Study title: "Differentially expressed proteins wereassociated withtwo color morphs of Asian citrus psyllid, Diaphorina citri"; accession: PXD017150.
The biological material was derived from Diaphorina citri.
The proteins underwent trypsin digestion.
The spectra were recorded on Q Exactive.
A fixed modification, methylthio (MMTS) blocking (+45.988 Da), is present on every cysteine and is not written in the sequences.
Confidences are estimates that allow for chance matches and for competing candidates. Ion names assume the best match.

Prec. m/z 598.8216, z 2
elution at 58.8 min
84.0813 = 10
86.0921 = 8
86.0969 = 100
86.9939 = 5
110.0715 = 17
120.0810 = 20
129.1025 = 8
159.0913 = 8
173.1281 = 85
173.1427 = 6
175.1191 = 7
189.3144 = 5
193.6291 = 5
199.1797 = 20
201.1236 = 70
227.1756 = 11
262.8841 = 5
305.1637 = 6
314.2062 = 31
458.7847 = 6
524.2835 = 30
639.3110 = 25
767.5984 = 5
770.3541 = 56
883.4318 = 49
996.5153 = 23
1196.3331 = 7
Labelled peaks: 86.0969 -> imm(L/I); 120.0810 -> imm(F); 173.1281 -> a2; 175.1191 -> y1; 199.1797 -> internal-LL-CO; 201.1236 -> b2; 227.1756 -> internal-LL; 305.1637 -> y2-NH3; 314.2062 -> b3; 524.2835 -> y4; 639.3110 -> y5; 770.3541 -> y6; 883.4318 -> y7; 996.5153 -> y8
ID: SLLLMDTTFR (high, 99%)
Modifications: none; Monoisotopic mass: 1195.6271 Da; Precursor error: +1.3 ppm; Share of listed intensity explained: 85%; Neutral mass: 1195.629 Da; Order taken from the database: S1-L2, T7-F9